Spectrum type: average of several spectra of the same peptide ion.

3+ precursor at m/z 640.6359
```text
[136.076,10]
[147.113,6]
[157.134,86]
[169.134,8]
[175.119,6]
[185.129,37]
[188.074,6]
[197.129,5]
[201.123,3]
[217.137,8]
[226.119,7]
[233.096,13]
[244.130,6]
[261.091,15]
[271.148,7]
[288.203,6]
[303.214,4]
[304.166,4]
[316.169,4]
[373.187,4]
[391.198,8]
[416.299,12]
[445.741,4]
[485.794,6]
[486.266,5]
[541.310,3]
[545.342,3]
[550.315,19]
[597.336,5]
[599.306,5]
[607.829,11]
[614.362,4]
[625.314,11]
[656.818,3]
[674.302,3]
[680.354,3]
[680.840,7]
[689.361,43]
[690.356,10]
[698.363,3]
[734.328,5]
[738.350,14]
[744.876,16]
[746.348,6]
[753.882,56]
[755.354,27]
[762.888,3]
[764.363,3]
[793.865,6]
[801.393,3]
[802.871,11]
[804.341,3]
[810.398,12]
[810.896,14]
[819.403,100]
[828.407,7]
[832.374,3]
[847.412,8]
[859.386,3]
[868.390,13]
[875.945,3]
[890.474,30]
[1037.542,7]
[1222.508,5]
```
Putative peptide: ALMEYDESLRS[+79.9663]ELRK
Match probability: 75%
Lower-ranked matches: ALMEYDES[+79.9663]LRSELRK (prob. 25%)
Annotated peaks for the leading candidate:
136.076 → Imm-Y
147.113 → y1
157.134 → a2
185.129 → b2
201.123 → SL internal
233.096 → ME-CO internal
261.091 → ME internal
303.214 → y2
316.169 → b3
416.299 → y3
485.794 → y8-H3PO4(2+)
486.266 → ESLR internal
545.342 → y4
550.315 → y9-H3PO4(2+)
599.306 → y9(2+)
607.829 → y10-H3PO4(2+)
614.362 → y5-H3PO4
656.818 → y10(2+)
689.361 → y11-H3PO4(2+)
738.350 → y11(2+)
753.882 → y12-H3PO4(2+)
793.865 → y12-H2O(2+)
802.871 → y12(2+)
819.403 → y13-H3PO4(2+)
859.386 → y13-H2O(2+)
868.390 → y13(2+)
875.945 → y14-H3PO4(2+)

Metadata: Organism of origin: Escherichia coli. Ion dissociation was performed by HCD.